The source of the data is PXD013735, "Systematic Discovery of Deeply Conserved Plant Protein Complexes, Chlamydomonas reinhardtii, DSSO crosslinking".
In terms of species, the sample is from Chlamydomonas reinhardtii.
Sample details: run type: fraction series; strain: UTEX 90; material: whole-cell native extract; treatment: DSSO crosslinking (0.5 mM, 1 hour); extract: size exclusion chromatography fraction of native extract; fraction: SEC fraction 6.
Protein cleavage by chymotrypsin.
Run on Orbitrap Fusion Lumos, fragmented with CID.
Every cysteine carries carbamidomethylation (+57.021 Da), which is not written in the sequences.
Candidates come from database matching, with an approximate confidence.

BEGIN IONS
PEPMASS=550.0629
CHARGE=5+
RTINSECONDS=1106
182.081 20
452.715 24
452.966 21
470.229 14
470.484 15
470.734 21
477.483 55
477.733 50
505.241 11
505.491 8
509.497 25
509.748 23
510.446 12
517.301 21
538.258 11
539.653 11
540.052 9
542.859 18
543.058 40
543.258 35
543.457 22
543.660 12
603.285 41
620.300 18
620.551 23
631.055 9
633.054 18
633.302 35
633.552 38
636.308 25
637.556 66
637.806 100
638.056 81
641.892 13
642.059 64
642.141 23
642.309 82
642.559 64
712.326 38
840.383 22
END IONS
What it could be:
- RGRM[Oxidation]STKEVDEQM[Oxidation]LNVQNKNSSY (prob. 0.60)
Peak annotations:
b15^3 603.285
y6 712.326
b16^3 636.308
y7 840.383
y1 182.081
y8^2 470.229